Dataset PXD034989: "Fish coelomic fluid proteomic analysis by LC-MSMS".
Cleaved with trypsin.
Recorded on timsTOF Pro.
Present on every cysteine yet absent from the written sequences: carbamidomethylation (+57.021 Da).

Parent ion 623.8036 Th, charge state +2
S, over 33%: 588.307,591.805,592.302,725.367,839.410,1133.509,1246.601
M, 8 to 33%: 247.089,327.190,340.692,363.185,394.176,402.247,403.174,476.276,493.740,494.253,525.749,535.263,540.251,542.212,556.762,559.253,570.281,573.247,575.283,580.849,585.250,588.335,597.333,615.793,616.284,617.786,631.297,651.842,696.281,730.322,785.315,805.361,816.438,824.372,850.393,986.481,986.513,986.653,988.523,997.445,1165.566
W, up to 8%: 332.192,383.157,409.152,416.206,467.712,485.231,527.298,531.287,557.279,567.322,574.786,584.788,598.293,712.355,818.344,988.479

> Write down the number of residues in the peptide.
Residue count: 10.

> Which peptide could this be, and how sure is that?
LM(ox)FNHGEQVR - 99%

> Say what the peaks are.
363.185 y6^2; 402.247 y3; 409.152 internal-M(ox)FN; 485.231 y8-17^2; 493.740 y8^2; 531.287 y4; 588.307 y5; 591.805 precursor-64^2; 592.302 precursor-64^2 13C; 725.367 y6; 839.410 y7; 986.481 y8; 1133.509 y9; 1246.601 precursor

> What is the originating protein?
Sushi, von Willebrand factor type A, EGF and pentraxin domain-containing protein 1-like (LOC109076569, A0A9Q9V7M7, Cyprinus carpio), residues 44 to 53 (not unique: other genes encoding it, 4).

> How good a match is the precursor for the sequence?
Theoretical m/z = 623.8035, thus error = +0.2 ppm.